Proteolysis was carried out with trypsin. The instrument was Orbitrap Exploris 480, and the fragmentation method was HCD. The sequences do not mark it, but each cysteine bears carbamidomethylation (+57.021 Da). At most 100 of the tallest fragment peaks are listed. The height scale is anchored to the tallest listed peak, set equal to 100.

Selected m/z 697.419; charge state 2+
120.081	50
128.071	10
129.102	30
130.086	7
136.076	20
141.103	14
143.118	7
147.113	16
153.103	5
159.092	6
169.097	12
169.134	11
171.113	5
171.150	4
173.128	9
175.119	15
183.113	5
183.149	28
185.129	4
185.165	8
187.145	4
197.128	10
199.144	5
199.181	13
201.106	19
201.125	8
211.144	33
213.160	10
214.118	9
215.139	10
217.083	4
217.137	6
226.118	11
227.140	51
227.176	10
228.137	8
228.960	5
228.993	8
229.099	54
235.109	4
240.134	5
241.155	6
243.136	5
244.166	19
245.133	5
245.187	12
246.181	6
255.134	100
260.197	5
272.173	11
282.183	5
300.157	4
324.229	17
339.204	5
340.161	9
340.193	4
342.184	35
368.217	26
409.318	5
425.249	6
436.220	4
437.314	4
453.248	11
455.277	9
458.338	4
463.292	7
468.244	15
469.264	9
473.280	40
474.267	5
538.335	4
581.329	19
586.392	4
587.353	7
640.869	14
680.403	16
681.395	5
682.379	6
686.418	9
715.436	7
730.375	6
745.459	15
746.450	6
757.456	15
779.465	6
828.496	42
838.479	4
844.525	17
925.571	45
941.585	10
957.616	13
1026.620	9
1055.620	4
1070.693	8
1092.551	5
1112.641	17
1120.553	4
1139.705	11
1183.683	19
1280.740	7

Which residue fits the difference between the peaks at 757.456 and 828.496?
The residue matching the gap of 71.040 is alanine (A), residue mass 71.037.

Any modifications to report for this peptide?
No modifications to list.

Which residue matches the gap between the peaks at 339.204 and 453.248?
Delta = 114.044; match: asparagine (N) (residue mass 114.043).

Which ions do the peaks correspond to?
175.119 → y1 +R
474.267 → y4 +GLE
587.353 → y5 +L
686.418 → y6 +V
757.456 → y7 +A
828.496 → y8 +A
941.585 → y9 +I
1055.620 → y10 +N
1112.641 → y11 +G
1183.683 → y12 +A
1280.740 → y13 +P
640.869 → y13++
211.144 → b2 +IP
282.183 → b3 +A
339.204 → b4 +G
453.248 → b5 +N
436.220 → b5-NH3
183.149 → a2
425.249 → a5

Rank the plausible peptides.
IPAGNIAAVLGLER
Conf.: 90%